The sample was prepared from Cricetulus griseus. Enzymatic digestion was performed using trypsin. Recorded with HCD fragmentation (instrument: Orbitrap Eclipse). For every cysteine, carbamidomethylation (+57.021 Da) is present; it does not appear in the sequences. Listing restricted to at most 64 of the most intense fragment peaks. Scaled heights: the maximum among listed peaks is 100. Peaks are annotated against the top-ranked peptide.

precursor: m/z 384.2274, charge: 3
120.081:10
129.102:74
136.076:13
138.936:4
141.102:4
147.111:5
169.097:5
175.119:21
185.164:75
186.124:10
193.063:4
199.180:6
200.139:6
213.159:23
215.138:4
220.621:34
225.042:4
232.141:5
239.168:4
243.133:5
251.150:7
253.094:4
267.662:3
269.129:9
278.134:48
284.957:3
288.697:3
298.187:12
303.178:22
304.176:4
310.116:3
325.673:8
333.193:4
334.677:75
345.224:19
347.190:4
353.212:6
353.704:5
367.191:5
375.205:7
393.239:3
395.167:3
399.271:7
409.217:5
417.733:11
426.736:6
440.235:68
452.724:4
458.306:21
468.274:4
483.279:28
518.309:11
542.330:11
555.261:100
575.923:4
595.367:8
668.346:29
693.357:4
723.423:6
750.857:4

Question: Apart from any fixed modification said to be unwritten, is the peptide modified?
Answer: No, there is none to report.

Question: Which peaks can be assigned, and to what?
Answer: 141.102 is b3-H2O²⁺, 169.097 is b2-NH3, 175.119 is y1, 186.124 is b2, 232.141 is y2, 298.187 is y5²⁺, 345.224 is y3, 347.190 is b6²⁺, 353.704 is y6-NH3²⁺, 417.733 is y7-H2O²⁺, 426.736 is y7²⁺, 458.306 is y4, 483.279 is y8²⁺, 595.367 is y5, 693.357 is b6, 723.423 is y6

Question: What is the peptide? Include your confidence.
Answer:
  GKLEQHLIGR: 99%